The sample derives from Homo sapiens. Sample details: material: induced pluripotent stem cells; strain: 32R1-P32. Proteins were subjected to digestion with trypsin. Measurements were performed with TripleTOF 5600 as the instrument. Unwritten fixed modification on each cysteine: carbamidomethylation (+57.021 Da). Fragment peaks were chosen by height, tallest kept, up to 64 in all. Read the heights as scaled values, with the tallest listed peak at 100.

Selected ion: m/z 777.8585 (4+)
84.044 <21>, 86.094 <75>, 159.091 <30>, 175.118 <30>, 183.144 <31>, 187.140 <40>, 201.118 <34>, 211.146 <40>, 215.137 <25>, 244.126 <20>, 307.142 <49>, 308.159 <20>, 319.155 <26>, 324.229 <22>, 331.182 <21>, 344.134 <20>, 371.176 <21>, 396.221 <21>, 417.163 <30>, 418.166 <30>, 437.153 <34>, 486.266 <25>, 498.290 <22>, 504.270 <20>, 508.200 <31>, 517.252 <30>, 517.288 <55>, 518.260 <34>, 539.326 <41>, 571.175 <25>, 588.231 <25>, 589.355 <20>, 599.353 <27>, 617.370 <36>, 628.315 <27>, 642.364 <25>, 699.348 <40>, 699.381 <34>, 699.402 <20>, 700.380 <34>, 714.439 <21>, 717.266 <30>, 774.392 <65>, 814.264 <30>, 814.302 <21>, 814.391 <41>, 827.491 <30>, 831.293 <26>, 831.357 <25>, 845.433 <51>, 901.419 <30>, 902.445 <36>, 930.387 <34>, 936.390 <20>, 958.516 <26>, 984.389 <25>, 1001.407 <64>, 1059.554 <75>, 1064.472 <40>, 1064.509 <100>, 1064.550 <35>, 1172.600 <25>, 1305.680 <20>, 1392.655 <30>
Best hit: TQDQDENVALEACEFWLTLAEQPICK - 90%
PTMs: only the fixed ones; Calculated mass: 3107.4216 Da; Error: -5.4 ppm; Intensity explained: 35%; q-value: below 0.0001; From protein: Transportin-1 (TNPO1, Q92973); Measured neutral mass: 3107.405 Da; Residues whose order the peaks leave open: T1-D5, N7-V8, L10-L17, E21-Q22, P23-I24, C25-K26
Ion assignments:
84.044 <21> [Imm-E-H2O], 86.094 <75> [Imm-L/I], 159.091 <30> [Imm-W], 175.118 <30> [?], 183.144 <31> [?], 187.140 <40> [?], 201.118 <34> [?], 211.146 <40> [?], 215.137 <25> [?], 244.126 <20> [?], 307.142 <49> [y(2)], 308.159 <20> [?], 319.155 <26> [?], 324.229 <22> [?], 331.182 <21> [?], 344.134 <20> [?], 371.176 <21> [PIC internal], 396.221 <21> [?], 417.163 <30> [?], 418.166 <30> [?], 437.153 <34> [CEF internal], 486.266 <25> [?], 498.290 <22> [?], 504.270 <20> [?], 508.200 <31> [?], 517.252 <30> [?], 517.288 <55> [y(4)], 518.260 <34> [?], 539.326 <41> [?], 571.175 <25> [?], 588.231 <25> [b(5)], 589.355 <20> [?], 599.353 <27> [?], 617.370 <36> [?], 628.315 <27> [y(5)-NH3], 642.364 <25> [?], 699.348 <40> [?], 699.381 <34> [?], 699.402 <20> [?], 700.380 <34> [?], 714.439 <21> [?], 717.266 <30> [b(6)], 774.392 <65> [y(6)], 814.264 <30> [?], 814.302 <21> [b(7)-NH3], 814.391 <41> [?], 827.491 <30> [?], 831.293 <26> [?], 831.357 <25> [?], 845.433 <51> [y(7)], 901.419 <30> [?], 902.445 <36> [?], 930.387 <34> [b(8)], 936.390 <20> [?], 958.516 <26> [y(8)], 984.389 <25> [b(9)-NH3], 1001.407 <64> [b(9)], 1059.554 <75> [y(9)], 1064.472 <40> [?], 1064.509 <100> [?], 1064.550 <35> [?], 1172.600 <25> [?], 1305.680 <20> [?], 1392.655 <30> [?]